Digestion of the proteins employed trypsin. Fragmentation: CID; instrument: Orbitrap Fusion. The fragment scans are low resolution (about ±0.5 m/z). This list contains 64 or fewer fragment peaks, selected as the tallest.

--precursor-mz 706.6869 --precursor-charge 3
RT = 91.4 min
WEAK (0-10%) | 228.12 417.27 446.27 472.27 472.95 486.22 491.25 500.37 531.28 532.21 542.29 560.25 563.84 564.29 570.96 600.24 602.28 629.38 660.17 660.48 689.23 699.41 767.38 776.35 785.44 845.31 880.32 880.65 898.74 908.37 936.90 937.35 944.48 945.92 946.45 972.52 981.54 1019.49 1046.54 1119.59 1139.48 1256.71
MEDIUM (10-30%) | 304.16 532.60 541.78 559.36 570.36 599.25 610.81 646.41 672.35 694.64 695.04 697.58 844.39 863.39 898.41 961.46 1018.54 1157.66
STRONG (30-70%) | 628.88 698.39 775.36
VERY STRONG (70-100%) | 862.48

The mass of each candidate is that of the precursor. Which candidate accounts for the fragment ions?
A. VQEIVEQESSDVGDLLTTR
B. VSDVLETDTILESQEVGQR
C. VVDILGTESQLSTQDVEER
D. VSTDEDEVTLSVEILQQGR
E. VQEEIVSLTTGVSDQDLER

Chosen: E (VQEEIVSLTTGVSDQDLER). Ion types: b and y; matched: 5 for A, 0 for B, 5 for C, 4 for D and 20 for E.

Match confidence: 99%
Peak identities:
y2+ +ER: 304.16
y3+ +L: 417.27
y4+ +D: 532.21
y5+ +Q: 660.48
y6+ +D: 775.36
y7+ +S: 862.48
y8+ +V: 961.46
y9+ +G: 1018.54
y10+ +T: 1119.59
y11++ +T: 610.81
y17++: 945.92
b2+ +VQ: 228.12
b4+ +EE: 486.22
b5+ +I: 599.25
b6+ +V: 698.39
b7+ +S: 785.44
b8+ +L: 898.41
b9++ +T: 500.37
b11+ +TG: 1157.66
b12+ +V: 1256.71
b12++: 628.88
b13++ +S: 672.35
b18++: 972.52
y7-H2O+: 844.39
y8-NH3+: 944.48
b7-H2O+: 767.38
b9-H2O+: 981.54
b9-H2O++: 491.25
b10-H2O++: 541.78
b11-H2O++: 570.36
b5+ iso1: 600.24
b6+ iso1: 699.41
y6+ iso1: 776.35
y7-H2O+ iso1: 845.31
y7+ iso1: 863.39
y9+ iso1: 1019.49